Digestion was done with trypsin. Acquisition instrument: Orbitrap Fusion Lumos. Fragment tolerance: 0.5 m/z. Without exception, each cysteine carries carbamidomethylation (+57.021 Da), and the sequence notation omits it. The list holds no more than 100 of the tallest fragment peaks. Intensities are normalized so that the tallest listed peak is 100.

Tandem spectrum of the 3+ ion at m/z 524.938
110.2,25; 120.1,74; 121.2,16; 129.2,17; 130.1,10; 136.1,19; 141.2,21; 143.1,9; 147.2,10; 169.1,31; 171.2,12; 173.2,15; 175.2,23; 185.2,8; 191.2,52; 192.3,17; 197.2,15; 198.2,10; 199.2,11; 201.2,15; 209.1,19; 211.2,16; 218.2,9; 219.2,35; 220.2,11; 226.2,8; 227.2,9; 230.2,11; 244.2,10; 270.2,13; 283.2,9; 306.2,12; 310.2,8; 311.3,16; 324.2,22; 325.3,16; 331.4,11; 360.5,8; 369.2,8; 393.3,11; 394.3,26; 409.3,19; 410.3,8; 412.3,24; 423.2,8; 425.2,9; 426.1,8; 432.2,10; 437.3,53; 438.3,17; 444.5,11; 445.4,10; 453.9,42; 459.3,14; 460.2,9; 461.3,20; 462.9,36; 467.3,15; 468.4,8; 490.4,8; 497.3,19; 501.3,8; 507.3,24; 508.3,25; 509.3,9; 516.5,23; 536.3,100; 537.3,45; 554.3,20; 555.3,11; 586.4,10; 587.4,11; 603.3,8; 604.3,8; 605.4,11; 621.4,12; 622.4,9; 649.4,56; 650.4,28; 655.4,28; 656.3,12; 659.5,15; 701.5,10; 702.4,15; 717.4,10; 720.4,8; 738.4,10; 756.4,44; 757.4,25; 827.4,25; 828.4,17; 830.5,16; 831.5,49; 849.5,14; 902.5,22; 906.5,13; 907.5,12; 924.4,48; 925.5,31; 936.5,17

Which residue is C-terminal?
R (arginine).

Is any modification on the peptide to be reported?
None.

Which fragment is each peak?
175.2 (y1) | 467.3 (y3) | 554.3 (y4) | 655.4 (y5) | 756.4 (y6) | 827.4 (y7) | 924.4 (y8) | 462.9 (y8++) | 209.1 (b2) | 324.2 (b3) | 437.3 (b4) | 219.2 (b4++) | 536.3 (b5) | 649.4 (b6) | 738.4 (y6-H2O) | 306.2 (b3-H2O) | 136.1 (imm Y) | 438.3 (b4 isotope) | 537.3 (b5 isotope) | 650.4 (b6 isotope) | 656.3 (y5 isotope) | 757.4 (y6 isotope) | 828.4 (y7 isotope) | 925.5 (y8 isotope)

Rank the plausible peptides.
1. HADIVLPATTSYER, 0.99

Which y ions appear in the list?
y1, y3, y4, y5, y6, y7 and y8.

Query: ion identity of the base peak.
The ion b5 gives the peak at m/z 536.3; it corresponds to the first 5 residues (HADIV), charge 1+.

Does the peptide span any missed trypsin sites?
No missed cleavages.